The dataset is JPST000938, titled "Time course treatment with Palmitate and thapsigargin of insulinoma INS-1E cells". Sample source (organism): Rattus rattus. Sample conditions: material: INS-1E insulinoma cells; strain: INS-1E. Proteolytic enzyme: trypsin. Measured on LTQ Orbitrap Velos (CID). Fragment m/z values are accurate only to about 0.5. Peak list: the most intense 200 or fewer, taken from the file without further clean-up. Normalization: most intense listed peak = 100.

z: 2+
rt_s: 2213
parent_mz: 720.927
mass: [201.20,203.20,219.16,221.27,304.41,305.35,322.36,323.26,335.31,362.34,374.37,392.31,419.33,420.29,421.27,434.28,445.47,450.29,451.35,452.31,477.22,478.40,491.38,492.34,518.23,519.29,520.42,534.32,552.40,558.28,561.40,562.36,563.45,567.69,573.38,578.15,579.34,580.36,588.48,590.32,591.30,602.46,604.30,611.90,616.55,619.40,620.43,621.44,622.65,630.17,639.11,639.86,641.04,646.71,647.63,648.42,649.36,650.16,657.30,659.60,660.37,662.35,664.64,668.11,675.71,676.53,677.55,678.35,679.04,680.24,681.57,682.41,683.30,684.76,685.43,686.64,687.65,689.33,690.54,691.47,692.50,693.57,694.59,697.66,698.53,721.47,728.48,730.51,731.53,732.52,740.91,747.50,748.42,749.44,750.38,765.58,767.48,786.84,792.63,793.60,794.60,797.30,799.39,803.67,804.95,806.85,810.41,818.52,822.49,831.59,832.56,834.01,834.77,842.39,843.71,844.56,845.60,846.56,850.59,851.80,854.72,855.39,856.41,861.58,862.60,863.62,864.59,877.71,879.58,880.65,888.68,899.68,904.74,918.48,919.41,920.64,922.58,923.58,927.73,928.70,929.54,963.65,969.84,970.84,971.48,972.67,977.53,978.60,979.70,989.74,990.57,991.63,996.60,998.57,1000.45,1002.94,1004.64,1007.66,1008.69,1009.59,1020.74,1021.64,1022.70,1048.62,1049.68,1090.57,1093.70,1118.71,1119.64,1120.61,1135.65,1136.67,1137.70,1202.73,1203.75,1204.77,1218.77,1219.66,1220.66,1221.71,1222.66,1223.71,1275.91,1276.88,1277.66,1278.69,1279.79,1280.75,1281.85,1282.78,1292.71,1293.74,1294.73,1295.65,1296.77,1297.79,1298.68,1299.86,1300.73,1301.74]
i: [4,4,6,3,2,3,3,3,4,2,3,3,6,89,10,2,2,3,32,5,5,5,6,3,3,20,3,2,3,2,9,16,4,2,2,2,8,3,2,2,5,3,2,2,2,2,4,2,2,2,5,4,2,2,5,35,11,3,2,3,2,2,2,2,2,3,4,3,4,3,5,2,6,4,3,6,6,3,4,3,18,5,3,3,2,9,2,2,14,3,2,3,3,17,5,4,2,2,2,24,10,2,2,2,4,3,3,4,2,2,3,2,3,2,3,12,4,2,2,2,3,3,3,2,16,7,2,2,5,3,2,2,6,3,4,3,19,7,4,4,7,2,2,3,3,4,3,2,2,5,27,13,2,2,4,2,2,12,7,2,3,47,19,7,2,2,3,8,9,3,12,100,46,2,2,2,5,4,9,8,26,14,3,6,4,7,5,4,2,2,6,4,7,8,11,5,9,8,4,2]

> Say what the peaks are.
[(392.31, "a1"), (420.29, "b1"), (421.27, "b1 isotope"), (451.35, "y1"), (452.31, "y1 isotope"), (491.38, "a2"), (519.29, "b2"), (520.42, "b2 isotope"), (561.40, "y2-H2O"), (562.36, "y2-NH3"), (563.45, "y2-NH3 isotope"), (579.34, "y2"), (580.36, "y2 isotope"), (620.43, "a3"), (648.42, "b3"), (649.36, "b3 isotope"), (692.50, "y3"), (693.57, "y3 isotope"), (749.44, "b4"), (750.38, "b4 isotope"), (793.60, "y4"), (794.60, "y4 isotope"), (844.56, "b5-H2O"), (845.60, "b5-H2O isotope"), (862.60, "b5"), (863.62, "b5 isotope"), (922.58, "y5"), (923.58, "y5 isotope"), (990.57, "b6"), (991.63, "b6 isotope"), (1004.64, "y6-NH3"), (1021.64, "y6"), (1022.70, "y6 isotope")]

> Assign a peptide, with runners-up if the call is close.
* [iTRAQ8plex]-DVETLQK[iTRAQ8plex]	0.99

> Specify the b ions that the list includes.
b1, b2, b3, b4, b5 and b6.

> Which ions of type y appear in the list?
y1, y2, y3, y4, y5 and y6.